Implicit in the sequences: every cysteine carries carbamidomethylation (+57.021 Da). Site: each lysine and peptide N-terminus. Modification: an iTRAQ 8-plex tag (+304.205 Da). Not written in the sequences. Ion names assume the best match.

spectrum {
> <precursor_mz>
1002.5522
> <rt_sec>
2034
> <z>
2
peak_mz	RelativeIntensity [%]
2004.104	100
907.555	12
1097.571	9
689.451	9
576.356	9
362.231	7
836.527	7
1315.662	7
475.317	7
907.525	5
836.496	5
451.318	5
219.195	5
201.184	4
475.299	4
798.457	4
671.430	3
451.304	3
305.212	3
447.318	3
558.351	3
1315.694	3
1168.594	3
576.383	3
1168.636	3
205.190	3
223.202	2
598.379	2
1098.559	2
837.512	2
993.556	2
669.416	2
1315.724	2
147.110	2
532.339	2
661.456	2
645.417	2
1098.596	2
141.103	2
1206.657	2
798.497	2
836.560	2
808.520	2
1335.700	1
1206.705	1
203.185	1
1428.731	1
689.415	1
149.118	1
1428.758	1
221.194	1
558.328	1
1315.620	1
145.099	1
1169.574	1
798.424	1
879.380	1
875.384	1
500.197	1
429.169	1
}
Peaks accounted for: y1+ 451.318 | y2+ 598.379 | y3+ 669.416 | y4+ 798.457 | y7+ 1097.571 | y8+ 1168.636 | y9+ 1315.694 | y10+ 1428.758 | b1+ 362.231 | b2+ 475.317 | b3+ 576.356 | b4+ 689.451 | b5+ 836.527 | b6+ 907.555 | b9+ 1206.657 | b10+ 1335.700 | b3-H2O+ 558.351 | b4-H2O+ 671.430 | a2+ 447.318 | a5+ 808.520 | precursor-H2O++ 993.556 | precursor+ 2004.104 | internal PSDEA 500.197 | cleaved tag 305.212
Top candidate: GLTIFAPSDEAFK
Probability correct: 0.99
Competing matches: n/a
Theoretical neutral mass: 2003.1189 Da
Cleavages seen: 10 of 12
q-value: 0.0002
Measured neutral mass: 2003.090 Da
Residues whose order the peaks leave open: P7-D9

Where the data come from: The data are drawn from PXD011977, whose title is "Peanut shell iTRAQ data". Organism(s): Arachis hypogaea. The digestion used trypsin. The peptides were measured on TripleTOF 5600.